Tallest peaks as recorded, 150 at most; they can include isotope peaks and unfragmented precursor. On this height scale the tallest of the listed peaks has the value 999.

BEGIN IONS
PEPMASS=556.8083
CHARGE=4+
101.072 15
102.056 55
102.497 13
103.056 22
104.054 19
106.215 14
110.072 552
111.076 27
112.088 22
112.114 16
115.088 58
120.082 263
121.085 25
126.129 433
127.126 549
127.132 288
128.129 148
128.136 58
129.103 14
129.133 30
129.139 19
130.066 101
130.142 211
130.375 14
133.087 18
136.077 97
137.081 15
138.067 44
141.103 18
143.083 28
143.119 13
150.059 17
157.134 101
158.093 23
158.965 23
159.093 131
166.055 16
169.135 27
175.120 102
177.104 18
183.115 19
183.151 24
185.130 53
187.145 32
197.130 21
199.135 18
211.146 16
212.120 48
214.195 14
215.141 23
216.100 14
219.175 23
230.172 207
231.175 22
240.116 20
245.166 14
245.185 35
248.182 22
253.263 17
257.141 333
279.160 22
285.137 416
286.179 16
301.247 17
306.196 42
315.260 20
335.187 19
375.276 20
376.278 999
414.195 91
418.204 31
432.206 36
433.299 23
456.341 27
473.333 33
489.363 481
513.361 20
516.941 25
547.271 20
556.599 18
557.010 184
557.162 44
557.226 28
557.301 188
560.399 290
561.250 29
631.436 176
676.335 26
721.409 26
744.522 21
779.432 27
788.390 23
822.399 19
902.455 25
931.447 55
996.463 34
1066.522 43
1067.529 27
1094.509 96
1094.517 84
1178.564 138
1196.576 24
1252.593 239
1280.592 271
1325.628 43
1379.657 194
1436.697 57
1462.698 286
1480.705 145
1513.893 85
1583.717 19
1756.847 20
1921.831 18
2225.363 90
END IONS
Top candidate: HFFEVDRYWVTLAALK(tmt)
Conf.: high
Formula: C105[13C]4H159N24[15N]O25 | Calculated monoisotopic mass: 2223.2043 Da | Bond coverage: 12 of 15 | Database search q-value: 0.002 | Precursor neutral mass: 2223.204 Da | Order taken from the database: H1-F2, V5-R7
Fragment assignments:
immonium E: 102.056
immonium H: 110.072
immonium H 13C: 111.076
immonium R-NH3: 112.088
int. AA-CO: 115.088
immonium F: 120.082
immonium F 13C: 121.085
tag reporter: 126.129
tag reporter: 127.126
tag reporter: 127.132
tag reporter: 128.129
tag reporter: 128.136
tag reporter: 129.133
tag reporter: 129.139
tag reporter: 130.142
immonium Y: 136.077
immonium Y 13C: 137.081
int. AA: 143.083
int. LA-CO: 157.134
immonium W: 159.093
int. LA: 185.130
int. TL-CO: 187.145
int. TL-H2O: 197.130
int. TL: 215.141
intact tag: 230.172
intact tag 13C: 231.175
y2++: 245.185
a2+: 257.141
b2+: 285.137
int. TLA: 286.179
y1+: 376.278
b3-H2O+: 414.195
b3+: 432.206
y2+: 489.363
y3+: 560.399
b4+: 561.250
y4+: 631.436
y5+: 744.522
b12-H2O++: 788.390
b7+: 931.447
a8+: 1066.522
a8+ 13C: 1067.529
b8+: 1094.509
a9+: 1252.593
b9+: 1280.592
b10+: 1379.657
b11-H2O+: 1462.698
b11+: 1480.705

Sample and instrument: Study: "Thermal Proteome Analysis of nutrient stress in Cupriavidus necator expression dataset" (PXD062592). The biological material was derived from Cupriavidus necator H16. Conditions of this sample: strain: H16; material: cells. The digest was prepared with trypsin. Which instrument? Q Exactive. These are deconvoluted peaks, so an ion of higher charge, the precursor included, can appear at its 1+ m/z.